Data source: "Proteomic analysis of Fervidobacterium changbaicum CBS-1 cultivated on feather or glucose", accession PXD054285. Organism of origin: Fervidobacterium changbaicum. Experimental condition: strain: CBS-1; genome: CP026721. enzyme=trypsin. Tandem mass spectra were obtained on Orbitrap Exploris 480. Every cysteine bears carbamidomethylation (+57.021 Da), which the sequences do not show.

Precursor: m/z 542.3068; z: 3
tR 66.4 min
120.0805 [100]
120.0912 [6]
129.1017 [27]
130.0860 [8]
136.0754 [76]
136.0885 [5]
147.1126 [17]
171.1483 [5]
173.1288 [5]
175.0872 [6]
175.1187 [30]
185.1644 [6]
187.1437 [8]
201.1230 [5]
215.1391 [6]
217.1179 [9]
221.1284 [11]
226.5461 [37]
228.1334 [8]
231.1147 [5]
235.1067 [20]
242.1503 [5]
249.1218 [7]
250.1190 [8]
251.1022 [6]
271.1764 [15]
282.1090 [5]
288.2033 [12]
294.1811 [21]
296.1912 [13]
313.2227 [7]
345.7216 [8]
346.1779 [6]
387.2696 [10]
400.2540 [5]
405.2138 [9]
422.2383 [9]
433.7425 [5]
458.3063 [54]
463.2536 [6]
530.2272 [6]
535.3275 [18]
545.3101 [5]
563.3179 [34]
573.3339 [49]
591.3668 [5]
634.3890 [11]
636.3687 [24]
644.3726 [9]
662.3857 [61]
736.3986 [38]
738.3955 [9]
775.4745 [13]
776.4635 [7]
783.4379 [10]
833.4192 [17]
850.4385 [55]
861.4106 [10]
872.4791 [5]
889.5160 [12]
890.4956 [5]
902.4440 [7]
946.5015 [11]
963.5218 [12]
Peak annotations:
mz,ion
175.1187,y1
288.2033,y2
387.2696,y3
458.3063,y4
573.3339,y5
736.3986,y6
850.4385,y7
963.5218,y8
313.2227,b3
400.2540,b4
563.3179,b5
662.3857,b6
775.4745,b7
889.5160,b8
271.1764,y2-NH3
833.4192,y7-NH3
946.5015,y8-NH3
545.3101,b5-H2O
644.3726,b6-H2O
872.4791,b8-NH3
634.3890,a6
173.1288,int IS-CO
201.1230,int IS
228.1334,int IN
251.1022,int SY
463.2536,int ISYV
136.0754,imm. Y
Leading candidate: KAISYVINYDAVIR (prob. 99%)
PTMs: none; Formula: C75H121N19O21; Calculated monoisotopic mass: 1623.8984 Da; Precursor error: +0.1 ppm; Intensity explained: 55%; Cleavages seen: 11 of 13; Protein: ABC transporter substrate-binding protein (CBS1_07630, A0ABX5QSV9); Position in protein: 375-388; Organism: Fervidobacterium changbaicum; Residues the ladder does not order: K1-I3